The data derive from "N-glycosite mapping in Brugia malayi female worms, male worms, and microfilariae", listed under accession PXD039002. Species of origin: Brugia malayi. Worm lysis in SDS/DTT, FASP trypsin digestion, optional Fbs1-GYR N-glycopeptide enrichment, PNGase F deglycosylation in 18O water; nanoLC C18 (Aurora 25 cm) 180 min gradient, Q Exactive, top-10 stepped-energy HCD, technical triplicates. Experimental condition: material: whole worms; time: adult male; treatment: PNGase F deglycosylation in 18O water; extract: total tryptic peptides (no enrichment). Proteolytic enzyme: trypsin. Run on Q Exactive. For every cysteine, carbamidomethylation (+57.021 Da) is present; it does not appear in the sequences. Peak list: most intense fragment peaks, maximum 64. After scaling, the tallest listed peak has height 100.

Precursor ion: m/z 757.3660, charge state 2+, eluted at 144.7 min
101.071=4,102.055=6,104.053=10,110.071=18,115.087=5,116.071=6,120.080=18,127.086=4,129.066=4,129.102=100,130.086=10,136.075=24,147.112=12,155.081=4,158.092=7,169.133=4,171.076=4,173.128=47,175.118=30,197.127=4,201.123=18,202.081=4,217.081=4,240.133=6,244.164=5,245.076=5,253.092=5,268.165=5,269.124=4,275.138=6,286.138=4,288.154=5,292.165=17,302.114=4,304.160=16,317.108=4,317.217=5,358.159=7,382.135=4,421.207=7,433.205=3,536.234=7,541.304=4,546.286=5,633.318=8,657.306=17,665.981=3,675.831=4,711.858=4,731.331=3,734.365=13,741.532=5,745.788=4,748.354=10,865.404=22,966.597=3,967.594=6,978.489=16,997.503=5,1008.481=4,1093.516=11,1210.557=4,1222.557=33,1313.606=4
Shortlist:
#1 YKEDLMTSLEER (confidence 0.99)
Elemental formula: C64H104N16O24S
Precursor error: +2.9 ppm
Intensity explained: 41%
Cleavages seen: 11 of 11
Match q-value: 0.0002
Protein match: Bm3738 (Bm1_42885, A0A0H5S9V5)
Position in protein: 76-87
Neutral mass: 1512.717 Da
Stretches of unproven order: none
Matched peaks: 1222.56 [y10], 175.12 [y1], 136.08 [Imm-Y], 865.40 [y7], 292.17 [b2], 978.49 [y8], 304.16 [y2], 734.37 [y6], 1093.52 [y9], 104.05 [Imm-M], 748.35 [prec-H2O^2], 633.32 [y5], 158.09 [y1-NH3], 421.21 [b3], 358.16 [int. EDL], 536.23 [b4], 275.14 [b2-NH3], 102.06 [Imm-E], 546.29 [y4], 675.83 [y11^2], 1210.56 [b10], 433.21 [y3]